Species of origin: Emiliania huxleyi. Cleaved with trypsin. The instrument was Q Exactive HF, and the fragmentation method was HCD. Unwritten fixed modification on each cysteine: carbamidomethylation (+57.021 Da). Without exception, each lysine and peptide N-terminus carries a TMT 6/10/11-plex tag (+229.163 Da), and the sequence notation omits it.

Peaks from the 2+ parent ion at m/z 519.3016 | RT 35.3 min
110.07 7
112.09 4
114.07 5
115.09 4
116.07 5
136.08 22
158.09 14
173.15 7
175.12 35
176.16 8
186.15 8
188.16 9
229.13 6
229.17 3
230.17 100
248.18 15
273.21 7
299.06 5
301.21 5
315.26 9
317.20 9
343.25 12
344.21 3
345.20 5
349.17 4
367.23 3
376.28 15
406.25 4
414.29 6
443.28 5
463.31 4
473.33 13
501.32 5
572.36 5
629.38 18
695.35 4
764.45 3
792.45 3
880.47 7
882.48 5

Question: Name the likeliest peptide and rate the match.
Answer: LASAGYAR, probability 99%

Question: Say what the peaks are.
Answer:
Imm-R-NH3 112.09
Imm-Y 136.08
y1-NH3 158.09
y1 175.12
y2-NH3 229.13
tag ion 230.17
a1 315.26
b1 343.25
b2 414.29
a3 473.33
b3 501.32
b4 572.36
b5 629.38
y7 695.35
a6 764.45
b6 792.45